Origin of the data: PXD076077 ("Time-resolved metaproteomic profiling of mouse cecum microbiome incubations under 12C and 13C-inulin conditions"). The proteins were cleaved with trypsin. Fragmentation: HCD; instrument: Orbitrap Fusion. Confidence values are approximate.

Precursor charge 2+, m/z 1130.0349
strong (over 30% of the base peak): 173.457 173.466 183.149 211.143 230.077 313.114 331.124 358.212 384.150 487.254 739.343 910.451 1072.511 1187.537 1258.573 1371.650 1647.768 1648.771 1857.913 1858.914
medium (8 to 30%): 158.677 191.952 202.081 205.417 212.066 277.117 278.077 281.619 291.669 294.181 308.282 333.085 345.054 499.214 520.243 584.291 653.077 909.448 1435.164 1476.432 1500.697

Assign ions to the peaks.
294.181 y2 +FK, 739.343 y6, 909.448 y8 +GI, 1258.573 y11 +ADY, 1371.650 y12 +I, 1500.697 y13 +E, 1647.768 y14 +F, 1857.913 y16 +PI, 230.077 b2 +ND, 331.124 b3 +T, 499.214 b5 +AP, 212.066 b2-H2O, 313.114 b3-H2O, 384.150 b4-H2O, 202.081 a2, 183.149 internal PI-CO, 211.143 internal PI, 277.117 internal FE, 333.085 internal C[Carbamidomethyl]GD, 358.212 internal PIF, 487.254 internal PIFE, 1648.771 y14 13C, 1858.914 y16 13C

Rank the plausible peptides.
NDTAPIFEIADYGIC[Carbamidomethyl]GDLFK
Estimated probability: 99%
Alternative assignments: -

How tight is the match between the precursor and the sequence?
Calculation gives m/z 1130.0355, hence an error of -0.6 ppm.

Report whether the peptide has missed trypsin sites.
No missed cleavages.

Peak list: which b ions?
b2, b3 and b5.